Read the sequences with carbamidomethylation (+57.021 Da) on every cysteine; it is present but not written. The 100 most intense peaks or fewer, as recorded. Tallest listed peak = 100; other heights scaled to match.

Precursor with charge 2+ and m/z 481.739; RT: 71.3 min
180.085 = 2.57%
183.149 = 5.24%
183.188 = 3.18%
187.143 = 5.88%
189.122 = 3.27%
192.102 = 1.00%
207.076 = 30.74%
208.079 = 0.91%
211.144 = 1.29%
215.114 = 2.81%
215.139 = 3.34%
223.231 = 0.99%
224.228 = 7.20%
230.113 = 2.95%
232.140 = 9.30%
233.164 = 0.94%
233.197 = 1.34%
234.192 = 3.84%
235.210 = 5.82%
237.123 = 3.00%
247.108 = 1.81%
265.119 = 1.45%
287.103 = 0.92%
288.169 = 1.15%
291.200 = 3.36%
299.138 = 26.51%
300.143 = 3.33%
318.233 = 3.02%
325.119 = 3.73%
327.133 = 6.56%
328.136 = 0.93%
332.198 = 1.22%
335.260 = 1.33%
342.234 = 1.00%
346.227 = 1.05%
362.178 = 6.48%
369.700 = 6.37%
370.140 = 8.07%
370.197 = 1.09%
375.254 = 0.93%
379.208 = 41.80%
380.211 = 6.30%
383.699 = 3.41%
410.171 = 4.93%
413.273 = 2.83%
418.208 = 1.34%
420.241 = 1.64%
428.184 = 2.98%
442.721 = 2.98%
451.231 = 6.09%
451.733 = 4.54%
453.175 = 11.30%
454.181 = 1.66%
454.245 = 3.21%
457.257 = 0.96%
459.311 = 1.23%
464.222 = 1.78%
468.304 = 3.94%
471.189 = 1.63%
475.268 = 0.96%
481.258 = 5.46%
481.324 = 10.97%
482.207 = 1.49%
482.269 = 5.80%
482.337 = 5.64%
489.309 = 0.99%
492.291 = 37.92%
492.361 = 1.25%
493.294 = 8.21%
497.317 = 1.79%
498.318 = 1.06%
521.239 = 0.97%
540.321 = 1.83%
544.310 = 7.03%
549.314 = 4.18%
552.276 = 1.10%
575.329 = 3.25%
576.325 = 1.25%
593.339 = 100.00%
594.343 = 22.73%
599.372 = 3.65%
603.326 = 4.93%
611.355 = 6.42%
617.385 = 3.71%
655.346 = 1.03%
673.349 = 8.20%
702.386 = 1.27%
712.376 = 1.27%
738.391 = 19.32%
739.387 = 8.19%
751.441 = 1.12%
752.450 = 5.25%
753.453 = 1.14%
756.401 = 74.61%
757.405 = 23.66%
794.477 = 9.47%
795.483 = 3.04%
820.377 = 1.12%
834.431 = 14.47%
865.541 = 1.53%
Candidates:
* [Carbamyl]-YYTLFGR | 99%
Molecular formula: C46H63N11O12 | Calculated monoisotopic mass: 961.4658 Da | Cleavages seen: 5 of 6 | Organism: Homo sapiens | Observed mass: 961.463 Da
Identified fragments: 187.143 [TL-CO internal], 207.076 [b1], 208.079 [b1 isotope], 215.114 [y2-NH3], 215.139 [TL internal], 232.140 [y2], 237.123 [YT-CO internal], 247.108 [YT-H2O internal], 265.119 [YT internal], 288.169 [y5-H2O^2], 362.178 [y3-NH3], 369.700 [y6-H2O^2], 370.140 [b2], 379.208 [y3], 380.211 [y3 isotope], 453.175 [b3-H2O], 454.181 [b3-H2O isotope], 471.189 [b3], 475.268 [y4-NH3], 492.291 [y4], 493.294 [y4 isotope], 575.329 [y5-H2O], 593.339 [y5], 594.343 [y5 isotope], 738.391 [y6-H2O], 756.401 [y6], 757.405 [y6 isotope]

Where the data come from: Organism: Homo sapiens. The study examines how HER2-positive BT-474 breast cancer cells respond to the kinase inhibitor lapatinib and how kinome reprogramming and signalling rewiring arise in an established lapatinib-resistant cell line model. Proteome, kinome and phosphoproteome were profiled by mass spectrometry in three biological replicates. Sample details: strain: BT-474; material: cultured breast cancer cells; extract: full proteome, hydrophilic strong anion exchange fractionation; fraction: 16. Digestion of the proteins employed trypsin. For these spectra the fragmentation method was HCD.